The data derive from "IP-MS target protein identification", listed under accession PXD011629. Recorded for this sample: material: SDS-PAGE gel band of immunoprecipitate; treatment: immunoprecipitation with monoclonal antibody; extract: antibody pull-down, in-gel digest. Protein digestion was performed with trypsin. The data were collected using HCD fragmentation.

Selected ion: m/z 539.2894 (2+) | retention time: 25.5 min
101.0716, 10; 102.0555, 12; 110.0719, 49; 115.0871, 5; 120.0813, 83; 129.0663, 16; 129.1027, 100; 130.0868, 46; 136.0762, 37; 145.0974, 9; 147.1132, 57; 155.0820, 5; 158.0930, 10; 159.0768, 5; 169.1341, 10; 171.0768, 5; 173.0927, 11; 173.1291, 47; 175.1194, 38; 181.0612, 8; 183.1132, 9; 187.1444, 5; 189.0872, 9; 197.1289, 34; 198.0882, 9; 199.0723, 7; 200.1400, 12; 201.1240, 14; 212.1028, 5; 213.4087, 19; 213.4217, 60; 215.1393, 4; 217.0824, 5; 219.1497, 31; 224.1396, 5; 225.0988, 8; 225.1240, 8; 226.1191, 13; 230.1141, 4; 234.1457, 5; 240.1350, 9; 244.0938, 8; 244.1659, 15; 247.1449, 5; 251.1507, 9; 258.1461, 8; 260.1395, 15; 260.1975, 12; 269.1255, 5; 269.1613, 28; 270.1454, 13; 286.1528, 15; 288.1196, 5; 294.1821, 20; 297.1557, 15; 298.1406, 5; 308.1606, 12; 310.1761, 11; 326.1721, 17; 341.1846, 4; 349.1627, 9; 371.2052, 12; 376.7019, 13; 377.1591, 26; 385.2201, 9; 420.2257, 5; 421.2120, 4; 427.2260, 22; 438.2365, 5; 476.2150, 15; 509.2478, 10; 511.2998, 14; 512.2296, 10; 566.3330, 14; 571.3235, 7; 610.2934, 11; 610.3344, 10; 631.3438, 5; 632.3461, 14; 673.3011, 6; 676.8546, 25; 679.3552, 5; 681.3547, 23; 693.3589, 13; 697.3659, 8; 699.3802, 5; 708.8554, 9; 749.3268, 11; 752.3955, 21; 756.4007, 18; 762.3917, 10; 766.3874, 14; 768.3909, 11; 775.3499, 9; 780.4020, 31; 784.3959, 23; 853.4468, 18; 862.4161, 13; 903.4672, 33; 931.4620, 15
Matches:
1. ERVPGASSFK: 99%
Modified residues: none
Monoisotopic mass: 1076.5615 Da
Matched intensity: 32%
Bond coverage: 6 of 9
Protein: Protein PML (PML, P29590)
Taxon: Homo sapiens
Labelled peaks: a1 102.06; Imm-F 120.08; y1-H2O 129.10; y1-NH3 130.09; y1 147.11; internal PGA 226.12; b2-NH3 269.13; b2 286.15; y2 294.18; b6-NH3^2 297.16; b3 385.22; b6 610.33; b7-H2O 679.36; y7 693.36; b7 697.37; a8 756.40; b8-H2O 766.39; b8 784.40; a9 903.47; b9 931.46